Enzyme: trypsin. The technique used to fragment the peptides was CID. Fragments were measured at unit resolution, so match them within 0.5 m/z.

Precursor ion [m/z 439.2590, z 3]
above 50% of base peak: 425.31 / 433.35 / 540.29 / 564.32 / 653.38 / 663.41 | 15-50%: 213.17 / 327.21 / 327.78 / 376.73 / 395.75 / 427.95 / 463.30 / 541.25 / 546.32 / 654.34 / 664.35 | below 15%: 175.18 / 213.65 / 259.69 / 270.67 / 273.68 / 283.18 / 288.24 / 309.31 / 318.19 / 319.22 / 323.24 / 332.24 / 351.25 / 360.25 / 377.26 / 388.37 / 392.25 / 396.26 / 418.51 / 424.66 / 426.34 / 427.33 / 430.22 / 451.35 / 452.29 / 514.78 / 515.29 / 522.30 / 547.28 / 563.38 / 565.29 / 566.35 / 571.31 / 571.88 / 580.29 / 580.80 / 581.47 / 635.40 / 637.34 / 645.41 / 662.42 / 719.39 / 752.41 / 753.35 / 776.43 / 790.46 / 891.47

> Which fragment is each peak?
540.29 y4, 663.41 b4, 653.38 y5, 564.32 b3, 425.31 y3, 433.35 p-H2O+++, 327.21 y5++, 546.32 b3-H2O, 541.25 y4 13C, 654.34 y5 13C, 376.73 y6++, 664.35 b4 13C, 213.17 y3++, 463.30 b2, 427.33 y7++, 323.24 b4-H2O++, 752.41 y6, 565.29 b3 13C, 288.24 y2, 514.78 b7++, 645.41 b4-H2O, 270.67 y4++, 426.34 y3 13C, 547.28 b3-H2O 13C, 891.47 b6, 571.31 b8++, 392.25 b1, 175.18 y1, 776.43 b5, 753.35 y6 13C, 522.30 y4-H2O, 332.24 b4++

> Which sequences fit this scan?
1) [+304.2071]-SATVIDHLR 0.99

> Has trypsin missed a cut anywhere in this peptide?
No missed cleavages.

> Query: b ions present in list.
b1, b2, b3, b4, b5, b6, b7 and b8.

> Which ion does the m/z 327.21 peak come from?
m/z 327.21 is y5++: the last 5 residues (IDHLR), charge 2+.